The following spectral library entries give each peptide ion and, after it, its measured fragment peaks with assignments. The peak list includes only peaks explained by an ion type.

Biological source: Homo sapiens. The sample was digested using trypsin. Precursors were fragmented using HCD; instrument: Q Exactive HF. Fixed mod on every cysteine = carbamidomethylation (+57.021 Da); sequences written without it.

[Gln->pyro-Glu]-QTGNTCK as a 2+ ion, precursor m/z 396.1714
129.102 100 = y1-H2O
130.086 39 = y1-NH3
147.113 66 = y1
185.092 36 = a2
195.076 34 = b2-H2O
213.087 17 = b2
281.618 19 = y5-NH3²⁺
307.141 24 = y2
408.191 28 = y3
579.255 28 = y5
Probability: 0.98

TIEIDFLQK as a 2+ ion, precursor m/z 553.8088
101.071 10 = Imm-Q
102.055 7 = Imm-E
120.081 26 = Imm-F
129.102 18 = y1-H2O
130.087 14 = y1-NH3
147.113 20 = y1
187.144 100 = a2
215.139 24 = b2
258.145 7 = y2-NH3
650.355 11 = y5
763.427 6 = y6
892.478 22 = y7
Probability: 0.99